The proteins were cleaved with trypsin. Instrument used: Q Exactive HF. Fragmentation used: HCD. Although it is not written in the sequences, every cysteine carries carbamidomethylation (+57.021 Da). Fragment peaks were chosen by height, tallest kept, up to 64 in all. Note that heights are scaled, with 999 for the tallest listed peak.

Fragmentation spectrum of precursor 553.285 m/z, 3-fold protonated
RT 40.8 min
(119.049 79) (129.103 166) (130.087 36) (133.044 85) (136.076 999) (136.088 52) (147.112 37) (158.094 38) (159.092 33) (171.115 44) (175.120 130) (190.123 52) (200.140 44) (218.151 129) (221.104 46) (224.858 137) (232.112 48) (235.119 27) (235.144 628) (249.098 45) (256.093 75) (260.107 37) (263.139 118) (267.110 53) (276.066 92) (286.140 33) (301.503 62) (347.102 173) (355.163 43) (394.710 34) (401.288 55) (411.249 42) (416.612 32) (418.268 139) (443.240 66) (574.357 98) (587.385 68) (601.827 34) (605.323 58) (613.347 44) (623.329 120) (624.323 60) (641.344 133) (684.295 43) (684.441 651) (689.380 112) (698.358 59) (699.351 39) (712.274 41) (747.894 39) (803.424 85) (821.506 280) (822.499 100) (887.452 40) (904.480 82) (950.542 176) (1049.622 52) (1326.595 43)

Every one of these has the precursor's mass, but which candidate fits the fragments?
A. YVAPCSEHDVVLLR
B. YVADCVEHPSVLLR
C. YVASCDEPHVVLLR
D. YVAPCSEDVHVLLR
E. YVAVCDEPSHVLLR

YVADCVEHPSVLLR, labeled B. Matched b and y ions by option: 5 for A, 12 for B, 5 for C, 5 for D and 8 for E.

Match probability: 99%
Identified fragments: 136.076: imm(Y) | 684.441: y6 | 235.144: a2 | 821.506: y7 | 950.542: y8 | 347.102: internal ADC | 175.120: y1 | 263.139: b2 | 276.066: internal DC | 133.044: imm(C(cam)) | 587.385: y5 | 698.358: y12^2 | 605.323: y10^2 | 401.288: y3 | 267.110: internal EH | 1049.622: y9 | 232.112: internal CV-28 | 249.098: internal EH-18 | 171.115: internal VA | 411.249: y7^2 | 747.894: y13^2 | 158.094: y1-17 | 260.107: internal CV | 286.140: internal VAD | 235.119: internal HP
Probably co-isolated: KWGAPTITNDGVSIAK [z=3] - 147.112: y1 | 218.151: y2 | 418.268: y4 | 443.240: b4 | 574.357: y6 | 641.344: b6 | 689.380: y7 | 803.424: y8 | 904.480: y9